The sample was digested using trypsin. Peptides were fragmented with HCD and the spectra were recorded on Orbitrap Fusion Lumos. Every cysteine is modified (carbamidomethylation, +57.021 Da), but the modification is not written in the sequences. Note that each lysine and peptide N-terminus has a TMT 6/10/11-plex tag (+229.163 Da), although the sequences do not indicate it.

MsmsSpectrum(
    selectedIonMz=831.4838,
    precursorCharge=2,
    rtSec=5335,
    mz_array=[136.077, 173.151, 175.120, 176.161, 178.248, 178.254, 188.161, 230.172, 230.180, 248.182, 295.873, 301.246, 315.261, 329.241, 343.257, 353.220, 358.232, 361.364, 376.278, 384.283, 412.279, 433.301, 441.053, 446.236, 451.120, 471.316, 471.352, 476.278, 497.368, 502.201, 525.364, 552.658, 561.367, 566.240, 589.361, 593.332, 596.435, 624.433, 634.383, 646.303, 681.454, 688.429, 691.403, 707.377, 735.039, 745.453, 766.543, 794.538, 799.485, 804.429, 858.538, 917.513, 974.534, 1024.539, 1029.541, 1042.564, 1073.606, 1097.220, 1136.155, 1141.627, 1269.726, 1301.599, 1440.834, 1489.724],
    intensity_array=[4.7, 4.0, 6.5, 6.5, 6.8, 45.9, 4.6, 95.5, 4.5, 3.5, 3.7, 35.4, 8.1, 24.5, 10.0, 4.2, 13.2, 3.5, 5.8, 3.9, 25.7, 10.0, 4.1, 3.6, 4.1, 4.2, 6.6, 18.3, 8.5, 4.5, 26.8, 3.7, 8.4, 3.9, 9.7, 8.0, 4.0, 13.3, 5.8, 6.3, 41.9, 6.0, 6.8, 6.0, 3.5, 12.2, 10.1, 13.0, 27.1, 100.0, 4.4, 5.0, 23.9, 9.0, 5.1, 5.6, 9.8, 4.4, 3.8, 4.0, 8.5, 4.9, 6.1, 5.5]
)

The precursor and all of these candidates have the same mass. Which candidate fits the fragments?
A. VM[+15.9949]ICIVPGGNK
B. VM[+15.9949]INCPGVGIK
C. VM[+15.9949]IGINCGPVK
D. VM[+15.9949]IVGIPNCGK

The answer is D, VM[+15.9949]IVGIPNCGK.

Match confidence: very strong, 99%
Peaks accounted for: 230.172 is whole tag | 301.246 is a1 | 329.241 is b1 | 376.278 is y1 | 412.279 is b2-CH4SO | 433.301 is y2 | 476.278 is b2 | 525.364 is b3-CH4SO | 561.367 is a3 | 589.361 is b3 | 593.332 is y3 | 624.433 is b4-CH4SO | 681.454 is b5-CH4SO | 688.429 is b4 | 707.377 is y4 | 745.453 is b5 | 794.538 is b6-CH4SO | 799.485 is p-CH4SO(2+) | 804.429 is y5 | 858.538 is b6 | 917.513 is y6 | 974.534 is y7 | 1073.606 is y8 | 1269.726 is y10-CH4SO